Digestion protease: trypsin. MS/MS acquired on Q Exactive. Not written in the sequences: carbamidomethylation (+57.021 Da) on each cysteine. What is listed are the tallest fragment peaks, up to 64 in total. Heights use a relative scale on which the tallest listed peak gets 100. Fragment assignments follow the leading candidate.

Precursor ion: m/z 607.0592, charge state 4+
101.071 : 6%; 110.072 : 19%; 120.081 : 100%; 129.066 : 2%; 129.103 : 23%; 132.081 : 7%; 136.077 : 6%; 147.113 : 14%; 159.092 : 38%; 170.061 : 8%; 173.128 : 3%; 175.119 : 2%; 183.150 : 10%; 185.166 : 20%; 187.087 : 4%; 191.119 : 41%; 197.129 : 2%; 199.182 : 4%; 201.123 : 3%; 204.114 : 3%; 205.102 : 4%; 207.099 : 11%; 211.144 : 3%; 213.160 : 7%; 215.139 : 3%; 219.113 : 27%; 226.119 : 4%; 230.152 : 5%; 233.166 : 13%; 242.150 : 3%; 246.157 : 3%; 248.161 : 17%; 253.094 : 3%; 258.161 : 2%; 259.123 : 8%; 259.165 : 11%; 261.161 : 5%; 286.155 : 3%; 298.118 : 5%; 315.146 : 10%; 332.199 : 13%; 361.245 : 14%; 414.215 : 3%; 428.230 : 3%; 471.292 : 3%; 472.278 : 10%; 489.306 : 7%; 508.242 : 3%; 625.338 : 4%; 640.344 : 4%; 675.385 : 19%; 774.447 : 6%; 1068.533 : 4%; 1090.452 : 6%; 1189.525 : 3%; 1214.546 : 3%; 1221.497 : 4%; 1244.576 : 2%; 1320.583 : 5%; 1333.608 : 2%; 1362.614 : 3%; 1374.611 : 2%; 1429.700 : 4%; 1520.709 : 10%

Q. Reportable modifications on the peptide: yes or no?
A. No, there is none to report.

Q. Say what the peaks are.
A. immonium Q (101.071); immonium H (110.072); immonium F (120.081); y(1)-18 (129.103); immonium Y (136.077); y(1) (147.113); immonium W (159.092); int(VT-28) (173.128); int(IV-28) (185.166); a(2) (191.119); int(LT-18) (197.129); int(VT) (201.123); int(IV) (213.160); int(LT) (215.139); b(2) (219.113); y(2)-18 (230.152); int(FI-28) (233.166); int(QL) (242.150); y(2) (248.161); int(HD) (253.094); int(VW-28) (258.161); int(FI) (261.161); int(VW) (286.155); int(WQ) (315.146); b(3) (332.199); y(3) (361.245); int(YLH) (414.215); int(WQL) (428.230); y(4)-18 (471.292); y(4)-17 (472.278); y(4) (489.306); int(TDKY) (508.242); y(5) (675.385); y(6) (774.447); y(11) (1374.611); b(13) (1520.709)

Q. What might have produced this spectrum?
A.
1. AFIVTDKYLHDCGMVWQLTK (confidence 99%)

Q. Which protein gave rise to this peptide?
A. Aldehyde-alcohol dehydrogenase (adhE, A0A0B7H3C5, Treponema phagedenis), residues 479 to 498.

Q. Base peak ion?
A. The peak at m/z 120.081 belongs to immonium F, i.e. the immonium ion of phenylalanine.